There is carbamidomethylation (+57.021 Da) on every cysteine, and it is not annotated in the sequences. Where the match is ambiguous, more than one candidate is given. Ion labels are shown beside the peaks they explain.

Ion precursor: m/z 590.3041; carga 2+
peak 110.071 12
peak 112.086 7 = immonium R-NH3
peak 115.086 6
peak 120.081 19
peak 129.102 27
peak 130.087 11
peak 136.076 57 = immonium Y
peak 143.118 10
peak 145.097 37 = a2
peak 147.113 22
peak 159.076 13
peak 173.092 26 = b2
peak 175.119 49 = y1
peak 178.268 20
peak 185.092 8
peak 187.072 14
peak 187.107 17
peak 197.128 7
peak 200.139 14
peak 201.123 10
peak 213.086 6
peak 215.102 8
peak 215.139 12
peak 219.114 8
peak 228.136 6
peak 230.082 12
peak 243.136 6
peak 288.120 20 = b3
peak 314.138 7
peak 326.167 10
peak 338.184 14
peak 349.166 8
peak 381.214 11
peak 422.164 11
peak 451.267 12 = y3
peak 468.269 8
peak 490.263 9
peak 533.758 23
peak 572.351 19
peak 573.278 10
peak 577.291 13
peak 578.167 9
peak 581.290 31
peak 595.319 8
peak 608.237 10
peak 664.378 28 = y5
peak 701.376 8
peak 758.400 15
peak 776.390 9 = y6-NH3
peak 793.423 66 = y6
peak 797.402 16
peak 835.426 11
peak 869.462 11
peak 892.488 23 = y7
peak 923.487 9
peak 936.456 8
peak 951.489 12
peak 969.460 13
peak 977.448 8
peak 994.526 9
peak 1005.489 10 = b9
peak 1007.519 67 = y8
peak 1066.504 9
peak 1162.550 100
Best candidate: TADVENVYIR
Estimated confidence: 99%
Mods: none; Formula: C51H82N14O18; Calculated mass: 1178.5932 Da; Intensity explained: 37%; Cleavages seen: 6 of 9; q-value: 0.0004

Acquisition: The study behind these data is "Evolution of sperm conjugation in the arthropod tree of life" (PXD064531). Sample details: organism: Cuerna striata; material: spermatostyles (pooled from several males); extract: SDS-PAGE gel slice, in-gel tryptic digest; fraction: gel slice 3. Proteolysis was carried out with trypsin. Recorded on Orbitrap Fusion Lumos.